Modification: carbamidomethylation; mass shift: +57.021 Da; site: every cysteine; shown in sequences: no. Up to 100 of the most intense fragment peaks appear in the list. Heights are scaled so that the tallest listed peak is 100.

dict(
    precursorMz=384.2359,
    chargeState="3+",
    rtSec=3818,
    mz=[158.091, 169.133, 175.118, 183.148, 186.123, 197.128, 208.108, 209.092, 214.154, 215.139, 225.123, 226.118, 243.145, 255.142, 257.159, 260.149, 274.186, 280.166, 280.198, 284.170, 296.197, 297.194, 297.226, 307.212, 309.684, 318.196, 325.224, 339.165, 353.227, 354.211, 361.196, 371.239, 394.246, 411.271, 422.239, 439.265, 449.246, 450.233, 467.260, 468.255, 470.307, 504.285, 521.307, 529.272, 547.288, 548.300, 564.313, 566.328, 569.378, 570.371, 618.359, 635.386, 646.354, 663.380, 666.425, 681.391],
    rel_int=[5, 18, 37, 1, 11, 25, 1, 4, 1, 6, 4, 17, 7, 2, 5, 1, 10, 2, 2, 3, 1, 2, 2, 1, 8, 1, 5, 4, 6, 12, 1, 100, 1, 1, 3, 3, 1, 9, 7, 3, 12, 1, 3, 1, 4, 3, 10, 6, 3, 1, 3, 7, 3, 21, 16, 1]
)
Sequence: ELNKPVVPVR (weak, 50%); alternatively EINKPVVPVR (weak, 50%)
Precursor neutral mass: 1149.686 Da
Peak identities, taking the likeliest candidate: y1-NH3 158.091, PV-CO internal 169.133, y1 175.118, y3(2+) 186.123, PV internal 197.128, a2 215.139, b2-H2O 225.123, NK internal 243.145, y2-NH3 257.159, y2 274.186, PVV internal 296.197, KPV internal 325.224, b3-H2O 339.165, y3-H2O 353.227, y3-NH3 354.211, y3 371.239, NKPV internal 439.265, b4-H2O 467.260, y4 470.307, b5-H2O 564.313, y5 569.378, b6-H2O 663.380, y6 666.425, b6 681.391

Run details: Conditions of this sample: organism: Trichodesmium; material: colonies of mixed morphology; setting: open ocean surface, subtropical Atlantic; extract: SDS protein extract, tryptic digest. Protein digestion was performed with trypsin. The peptides were measured on Q Exactive HF.